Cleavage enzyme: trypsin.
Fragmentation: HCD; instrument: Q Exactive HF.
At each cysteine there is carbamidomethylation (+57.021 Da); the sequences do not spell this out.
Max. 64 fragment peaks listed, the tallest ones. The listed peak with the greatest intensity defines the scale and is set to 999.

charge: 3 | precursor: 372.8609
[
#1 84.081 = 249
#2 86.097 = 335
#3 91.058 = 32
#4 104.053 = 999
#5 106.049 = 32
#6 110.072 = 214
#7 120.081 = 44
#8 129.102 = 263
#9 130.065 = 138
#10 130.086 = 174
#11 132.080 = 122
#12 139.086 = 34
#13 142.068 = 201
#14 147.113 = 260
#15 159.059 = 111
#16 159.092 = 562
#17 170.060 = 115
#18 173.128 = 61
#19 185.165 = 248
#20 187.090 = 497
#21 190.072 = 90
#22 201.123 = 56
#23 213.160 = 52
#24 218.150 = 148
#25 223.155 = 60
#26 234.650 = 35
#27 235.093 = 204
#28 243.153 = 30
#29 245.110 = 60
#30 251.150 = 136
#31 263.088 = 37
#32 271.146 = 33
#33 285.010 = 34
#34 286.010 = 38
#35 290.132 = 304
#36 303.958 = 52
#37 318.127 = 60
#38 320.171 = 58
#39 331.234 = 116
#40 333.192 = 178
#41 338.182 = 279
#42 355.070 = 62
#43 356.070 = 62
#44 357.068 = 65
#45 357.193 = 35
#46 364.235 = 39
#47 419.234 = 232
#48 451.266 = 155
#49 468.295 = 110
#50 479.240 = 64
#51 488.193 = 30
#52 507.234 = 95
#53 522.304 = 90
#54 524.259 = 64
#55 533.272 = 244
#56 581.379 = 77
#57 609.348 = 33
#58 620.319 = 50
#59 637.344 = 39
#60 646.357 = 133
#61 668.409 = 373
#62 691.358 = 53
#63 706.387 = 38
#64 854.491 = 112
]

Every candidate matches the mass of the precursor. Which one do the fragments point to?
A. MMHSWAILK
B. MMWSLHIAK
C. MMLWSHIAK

B, which is MMWSLHIAK.

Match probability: 0.99
Peak assignments: 84.081 is immonium K-NH3, 86.097 is immonium L/I, 104.053 is immonium M, 110.072 is immonium H, 129.102 is y1-H2O, 130.086 is y1-NH3, 147.113 is y1, 159.092 is immonium W, 201.123 is y2-NH3, 218.150 is y2, 223.155 is LH-CO internal, 234.650 is y4++, 235.093 is a2, 251.150 is LH internal, 263.088 is b2, 290.132 is MW-CO internal, 318.127 is MW internal, 320.171 is SLH-H2O internal, 331.234 is y3, 338.182 is SLH internal, 364.235 is LHI internal, 419.234 is y7-NH3++, 451.266 is y4-NH3, 468.295 is y4, 524.259 is WSLH internal, 581.379 is y5, 668.409 is y6, 854.491 is y7